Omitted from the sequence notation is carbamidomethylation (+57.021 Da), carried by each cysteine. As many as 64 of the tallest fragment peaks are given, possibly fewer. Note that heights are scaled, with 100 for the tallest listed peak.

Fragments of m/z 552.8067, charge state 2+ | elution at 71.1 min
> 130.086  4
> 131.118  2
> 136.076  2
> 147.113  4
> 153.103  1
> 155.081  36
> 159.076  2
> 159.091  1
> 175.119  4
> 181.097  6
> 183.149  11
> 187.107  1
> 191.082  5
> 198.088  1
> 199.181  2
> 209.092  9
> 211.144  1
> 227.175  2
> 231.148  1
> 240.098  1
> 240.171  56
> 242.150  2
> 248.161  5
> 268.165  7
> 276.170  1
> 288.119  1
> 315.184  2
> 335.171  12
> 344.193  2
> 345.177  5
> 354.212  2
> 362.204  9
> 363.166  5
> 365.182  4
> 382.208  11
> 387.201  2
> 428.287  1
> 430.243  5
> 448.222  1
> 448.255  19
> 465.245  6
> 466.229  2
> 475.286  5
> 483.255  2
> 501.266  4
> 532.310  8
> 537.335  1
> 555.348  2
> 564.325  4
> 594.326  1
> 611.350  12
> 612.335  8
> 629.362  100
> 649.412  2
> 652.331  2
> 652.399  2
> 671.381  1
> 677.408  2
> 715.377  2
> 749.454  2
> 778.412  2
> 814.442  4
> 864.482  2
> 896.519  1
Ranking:
1. (-17.03)-QPGPIPGLNTK, 0.99
Calculated monoisotopic mass: 1103.5975 Da | Explained intensity: 63% | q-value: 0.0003 | Order taken from the database: Q1-P2, G3-P4
Peak identities:
> 130.086  4 <y1-NH3>
> 131.118  2 <none>
> 136.076  2 <none>
> 147.113  4 <y1>
> 153.103  1 <none>
> 155.081  36 <internal PG>
> 159.076  2 <none>
> 159.091  1 <none>
> 175.119  4 <none>
> 181.097  6 <a2>
> 183.149  11 <internal PI-CO>
> 187.107  1 <none>
> 191.082  5 <b2-H2O>
> 198.088  1 <none>
> 199.181  2 <none>
> 209.092  9 <b2>
> 211.144  1 <internal PI>
> 227.175  2 <none>
> 231.148  1 <none>
> 240.098  1 <none>
> 240.171  56 <none>
> 242.150  2 <none>
> 248.161  5 <y2>
> 268.165  7 <internal GPI>
> 276.170  1 <none>
> 288.119  1 <none>
> 315.184  2 <y6^2+>
> 335.171  12 <a4>
> 344.193  2 <y3-H2O>
> 345.177  5 <y3-NH3>
> 354.212  2 <none>
> 362.204  9 <y3>
> 363.166  5 <b4>
> 365.182  4 <none>
> 382.208  11 <internal PGLN>
> 387.201  2 <none>
> 428.287  1 <none>
> 430.243  5 <none>
> 448.222  1 <none>
> 448.255  19 <none>
> 465.245  6 <none>
> 466.229  2 <none>
> 475.286  5 <y4>
> 483.255  2 <internal PGLNT>
> 501.266  4 <none>
> 532.310  8 <y5>
> 537.335  1 <none>
> 555.348  2 <none>
> 564.325  4 <none>
> 594.326  1 <none>
> 611.350  12 <y6-H2O>
> 612.335  8 <y6-NH3>
> 629.362  100 <y6>
> 649.412  2 <none>
> 652.331  2 <none>
> 652.399  2 <none>
> 671.381  1 <none>
> 677.408  2 <none>
> 715.377  2 <none>
> 749.454  2 <none>
> 778.412  2 <none>
> 814.442  4 <none>
> 864.482  2 <none>
> 896.519  1 <y9>

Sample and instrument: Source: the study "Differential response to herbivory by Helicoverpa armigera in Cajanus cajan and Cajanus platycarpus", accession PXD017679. The biological source of the sample is Cajanus cajan. Enzyme used for proteolysis: trypsin. The experiment used Q Exactive HF as its mass spectrometer.